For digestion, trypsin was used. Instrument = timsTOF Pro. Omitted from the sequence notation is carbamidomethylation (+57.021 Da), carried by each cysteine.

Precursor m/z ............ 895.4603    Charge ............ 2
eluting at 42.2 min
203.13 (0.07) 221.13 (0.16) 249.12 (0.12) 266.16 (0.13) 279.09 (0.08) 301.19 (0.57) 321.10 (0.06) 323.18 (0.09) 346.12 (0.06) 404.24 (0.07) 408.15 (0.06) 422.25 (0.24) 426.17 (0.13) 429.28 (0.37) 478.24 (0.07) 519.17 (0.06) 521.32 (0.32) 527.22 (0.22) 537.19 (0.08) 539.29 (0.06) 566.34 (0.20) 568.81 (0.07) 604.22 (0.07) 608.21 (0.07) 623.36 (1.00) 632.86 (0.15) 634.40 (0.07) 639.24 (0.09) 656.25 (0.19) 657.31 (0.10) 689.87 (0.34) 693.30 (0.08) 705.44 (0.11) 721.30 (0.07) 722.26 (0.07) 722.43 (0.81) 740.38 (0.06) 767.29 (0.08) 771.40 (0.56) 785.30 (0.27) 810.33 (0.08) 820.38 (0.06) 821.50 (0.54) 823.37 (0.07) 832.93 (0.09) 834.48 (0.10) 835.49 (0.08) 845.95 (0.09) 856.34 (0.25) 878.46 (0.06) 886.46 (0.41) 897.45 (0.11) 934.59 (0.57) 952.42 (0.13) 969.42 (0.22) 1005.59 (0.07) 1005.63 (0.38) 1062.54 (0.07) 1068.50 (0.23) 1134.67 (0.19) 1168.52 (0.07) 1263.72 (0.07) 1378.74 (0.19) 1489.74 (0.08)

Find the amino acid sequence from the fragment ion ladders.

The neutral mass of the precursor (m/z 895.4603, 2+) is 1788.906 Da.

For the y series, read from the C-terminus and start from water plus a proton (19.018):
y 301.19: +282.17 = an unread stretch
y 429.28: +128.09 = K
y 566.34: +137.06 = H
y 623.36: +57.02 = G
y 722.43: +99.07 = V
y 821.50: +99.07 = V
y 934.59: +113.09 = L/I
y 1005.63: +71.04 = A
y 1134.67: +129.04 = E
y 1263.72: +129.05 = E
y 1378.74: +115.02 = D
From the final y ion to the whole peptide (MH+): 411.17 = an unread stretch

The b series is read from the N-terminus and starts from a proton (1.007):
b2 249.12: +248.11 = tentatively F + T, order unknown
b4 527.22: +278.10 = tentatively D + Y, or F + M, order unknown
b5 656.25: +129.03 = E
b6 785.30: +129.05 = E
b7 856.34: +71.04 = A
b8 969.42: +113.08 = L/I
b9 1068.50: +99.08 = V
b 1489.74: +421.24 = an unread stretch
Going from the last b ion to the whole peptide (MH+ minus water): 282.16 = an unread stretch

From b 249.12, y 1378.74 and the neutral mass: 163.06 = Y

Result: [248.11 Da]YDEEALVVGHK[282.17 Da], incomplete where a mass is shown. Read L as L or I.

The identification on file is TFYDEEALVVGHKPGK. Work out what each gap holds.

The gap of 248.11 is TF, calculated 248.116.
The gap of 282.17 is PGK, calculated 282.169.
Whole peptide: calculated 1788.905 Da, measured 1788.906.

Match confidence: almost certain
Peak assignments: 301.19: y3, 429.28: y4, 566.34: y5, 623.36: y6, 722.43: y7, 821.50: y8, 934.59: y9, 1005.63: y10, 1134.67: y11, 1263.72: y12, 1378.74: y13, 689.87: y13^2, 771.40: y14^2, 249.12: b2, 527.22: b4, 656.25: b5, 785.30: b6, 856.34: b7, 969.42: b8, 1068.50: b9, 1489.74: b13, 767.29: b6-18, 221.13: a2, 886.46: parent-18^2, 266.16: internal HK, 426.17: internal FYD, 537.19: internal YDEE